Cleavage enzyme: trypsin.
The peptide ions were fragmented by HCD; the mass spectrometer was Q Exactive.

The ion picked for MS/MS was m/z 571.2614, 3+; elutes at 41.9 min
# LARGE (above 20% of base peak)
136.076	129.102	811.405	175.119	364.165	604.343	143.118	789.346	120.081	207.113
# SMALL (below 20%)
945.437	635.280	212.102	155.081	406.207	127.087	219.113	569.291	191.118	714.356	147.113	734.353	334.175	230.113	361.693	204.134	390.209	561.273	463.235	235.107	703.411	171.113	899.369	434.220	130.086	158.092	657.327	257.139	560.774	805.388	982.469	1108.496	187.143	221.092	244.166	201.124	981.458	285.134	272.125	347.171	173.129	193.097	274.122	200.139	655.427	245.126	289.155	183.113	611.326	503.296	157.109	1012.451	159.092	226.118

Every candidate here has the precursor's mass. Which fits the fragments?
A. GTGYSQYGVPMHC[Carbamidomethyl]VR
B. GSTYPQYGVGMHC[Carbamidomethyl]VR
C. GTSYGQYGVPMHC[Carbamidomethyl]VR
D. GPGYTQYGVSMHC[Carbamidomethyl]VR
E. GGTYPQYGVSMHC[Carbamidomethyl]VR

D; GPGYTQYGVSMHC[Carbamidomethyl]VR. Matches among the b and y ions: 2 for A, 2 for B, 2 for C, 7 for D and 5 for E.

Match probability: 99%
Peak labels:
175.119  y1+ +R
434.220  y3+ +C[Carbamidomethyl]V
789.346  y6+ +SMH
945.437  y8+ +GV
1108.496  y9+ +Y
155.081  b2+ +GP
212.102  b3+ +G
157.109  y1-H2O+
158.092  y1-NH3+
127.087  a2+
136.076  immonium Y
Apparently also in the isolation window: GIYAVGDVC[Carbamidomethyl]GK, 2+, precursor 569.78. Ions: y1+ 147.113, b2+ 171.113, y2+ 204.134, b3+ 334.175, y3+ 364.165, y4+ 463.235, y6+ 635.280, y7+ 734.353, y8+ 805.388